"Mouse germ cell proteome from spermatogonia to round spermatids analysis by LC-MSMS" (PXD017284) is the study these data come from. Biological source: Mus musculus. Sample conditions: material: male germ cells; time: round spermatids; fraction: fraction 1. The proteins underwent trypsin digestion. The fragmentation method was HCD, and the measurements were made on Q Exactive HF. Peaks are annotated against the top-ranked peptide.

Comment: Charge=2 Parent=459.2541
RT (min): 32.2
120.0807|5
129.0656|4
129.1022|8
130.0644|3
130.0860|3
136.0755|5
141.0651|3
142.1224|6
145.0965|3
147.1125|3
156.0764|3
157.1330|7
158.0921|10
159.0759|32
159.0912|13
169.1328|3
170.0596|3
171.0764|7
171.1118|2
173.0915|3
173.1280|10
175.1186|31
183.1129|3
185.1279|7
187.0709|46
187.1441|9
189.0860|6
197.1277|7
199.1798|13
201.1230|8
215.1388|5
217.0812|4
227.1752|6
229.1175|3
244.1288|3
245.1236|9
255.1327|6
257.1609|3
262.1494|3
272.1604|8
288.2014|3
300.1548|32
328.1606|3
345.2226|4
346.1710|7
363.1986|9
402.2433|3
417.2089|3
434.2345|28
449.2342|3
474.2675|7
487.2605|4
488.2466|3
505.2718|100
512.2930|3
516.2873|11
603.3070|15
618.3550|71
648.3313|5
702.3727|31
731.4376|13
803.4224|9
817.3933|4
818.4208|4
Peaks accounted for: [(175.1186, "y1"), (262.1494, "y2"), (363.1986, "y3"), (434.2345, "y4"), (505.2718, "y5"), (618.3550, "y6"), (731.4376, "y7"), (187.0709, "b2"), (300.1548, "b3"), (158.0921, "y1-17"), (245.1236, "y2-17"), (346.1710, "y3-17"), (417.2089, "y4-17"), (487.2605, "y5-18"), (488.2466, "y5-17"), (159.0759, "a2"), (272.1604, "a3"), (145.0965, "AT-28 internal"), (157.1330, "AL-28 internal"), (171.0764, "TS-18 internal"), (173.0915, "AT internal"), (185.1279, "AL internal"), (189.0860, "TS internal"), (199.1798, "LL-28 internal"), (227.1752, "LL internal"), (244.1288, "AAT internal")]
Proposed peptide: DALLAATSR (99%)
Calculated monoisotopic mass: 916.4978 Da; Mass error: -4.5 ppm; Share of listed intensity explained: 67%; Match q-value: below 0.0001; Protein match: La ribonucleoprotein 1B (Larp1b, F6U5V1); Position in protein: 24-32